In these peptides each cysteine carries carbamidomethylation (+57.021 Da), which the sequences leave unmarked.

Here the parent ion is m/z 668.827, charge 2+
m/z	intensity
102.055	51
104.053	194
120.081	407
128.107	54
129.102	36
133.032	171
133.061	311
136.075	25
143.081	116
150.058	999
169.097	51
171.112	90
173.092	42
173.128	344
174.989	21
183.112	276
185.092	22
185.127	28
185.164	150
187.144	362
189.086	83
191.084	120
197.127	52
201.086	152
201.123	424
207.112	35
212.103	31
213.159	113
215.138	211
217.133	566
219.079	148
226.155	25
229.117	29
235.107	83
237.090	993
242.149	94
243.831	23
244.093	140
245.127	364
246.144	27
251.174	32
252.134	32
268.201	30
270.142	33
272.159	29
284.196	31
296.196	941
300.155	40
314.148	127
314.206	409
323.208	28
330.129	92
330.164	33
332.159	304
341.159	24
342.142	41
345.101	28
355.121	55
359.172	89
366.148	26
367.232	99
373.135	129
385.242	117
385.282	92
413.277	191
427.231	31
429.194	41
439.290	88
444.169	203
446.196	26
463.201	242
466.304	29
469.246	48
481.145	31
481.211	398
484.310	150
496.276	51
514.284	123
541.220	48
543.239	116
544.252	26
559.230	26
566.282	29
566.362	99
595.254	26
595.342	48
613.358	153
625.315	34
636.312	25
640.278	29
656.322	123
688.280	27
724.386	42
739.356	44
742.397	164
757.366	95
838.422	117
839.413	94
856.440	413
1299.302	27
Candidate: VTLVAEENPFSM - 99%
Modified residues: none; Formula: C59H93N13O20S; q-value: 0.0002; Protein: Scinderin (Scin, Q60604); Position in protein: 263-274; Termini: one end was not made by the enzyme
Fragment assignments:
y1 150.058
y2 237.090
y4 481.211
y5 595.254
b2 201.123
b3 314.206
b4 413.277
b5 484.310
b6 613.358
b7 742.397
b8 856.440
y2-H2O 219.079
y3-H2O 366.148
y4-H2O 463.201
b2-H2O 183.112
b3-H2O 296.196
b5-H2O 466.304
b6-H2O 595.342
b7-H2O 724.386
b8-H2O 838.422
b8-NH3 839.413
a2 173.128
a4 385.282
internal VA 171.112
internal AE-CO 173.092
internal LV-CO 185.164
internal TL-CO 187.144
internal TL-H2O 197.127
internal AE 201.086
internal FS-CO 207.112
internal NP 212.103
internal LV 213.159
internal TL 215.138
internal PF-CO 217.133
internal FS 235.107
internal EN 244.093
internal PF 245.127
internal LVA 284.196
internal VAE 300.155
internal PFS-H2O 314.148
internal AEE 330.129
internal PFS 332.159
internal NPF 359.172
internal EEN 373.135
internal TLVA 385.242
internal VAEE 429.194
internal AEEN 444.169
immonium E 102.055
immonium M 104.053
immonium F 120.081

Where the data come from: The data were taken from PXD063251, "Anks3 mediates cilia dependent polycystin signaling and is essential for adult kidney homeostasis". Species: Mus musculus. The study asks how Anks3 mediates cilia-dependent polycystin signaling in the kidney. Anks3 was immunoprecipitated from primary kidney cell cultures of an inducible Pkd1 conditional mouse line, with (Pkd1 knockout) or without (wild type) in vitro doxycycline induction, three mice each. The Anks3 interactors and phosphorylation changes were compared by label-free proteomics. The sample: strain: Pkd1 flox/flox; Pax8rtTA; TetOCre; material: primary kidney cell culture; extract: anti-Anks3 immunoprecipitate, 75 kDa gel band. The protein sample was treated with trypsin for digestion. Spectra from Q Exactive Plus.